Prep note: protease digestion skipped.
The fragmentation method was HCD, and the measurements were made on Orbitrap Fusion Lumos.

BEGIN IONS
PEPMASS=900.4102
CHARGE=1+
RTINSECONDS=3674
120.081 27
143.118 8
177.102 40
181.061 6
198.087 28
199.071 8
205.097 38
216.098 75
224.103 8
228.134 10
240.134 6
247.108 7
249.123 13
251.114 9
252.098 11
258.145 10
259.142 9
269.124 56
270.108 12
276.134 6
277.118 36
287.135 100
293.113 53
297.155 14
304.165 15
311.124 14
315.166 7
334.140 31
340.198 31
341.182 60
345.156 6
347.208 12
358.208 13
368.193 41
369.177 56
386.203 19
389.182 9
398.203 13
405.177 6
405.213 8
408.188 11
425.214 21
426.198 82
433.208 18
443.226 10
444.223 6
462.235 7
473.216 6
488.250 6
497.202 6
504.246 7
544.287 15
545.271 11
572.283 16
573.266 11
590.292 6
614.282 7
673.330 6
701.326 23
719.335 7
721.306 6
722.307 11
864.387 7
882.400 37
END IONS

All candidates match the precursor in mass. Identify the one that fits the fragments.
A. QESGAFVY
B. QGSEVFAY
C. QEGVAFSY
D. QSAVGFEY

Answer D: QSAVGFEY. The number of matched b and y ions is 1 for A, 1 for B, 1 for C and 8 for D.

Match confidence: confident, 99%
Interpreted peaks: 120.08: immonium F; 177.10: int(GF-CO); 205.10: int(GF); 216.10: b2; 228.13: int(AVG); 240.13: int(SAV-H2O); 249.12: int(FE-CO); 258.15: int(SAV); 259.14: a3; 277.12: int(FE); 287.14: b3; 293.11: y2-H2O; 304.17: int(VGF); 311.12: y2; 315.17: int(SAVG); 334.14: int(GFE); 358.21: a4; 368.19: b4-H2O; 369.18: b4-NH3; 386.20: b4; 425.21: b5-H2O; 426.20: b5-NH3; 433.21: int(VGFE); 443.23: b5; 497.20: y4-H2O; 572.28: b6-H2O; 573.27: b6-NH3; 590.29: b6; 614.28: y5; 701.33: b7-H2O; 719.34: b7; 882.40: precursor-H2O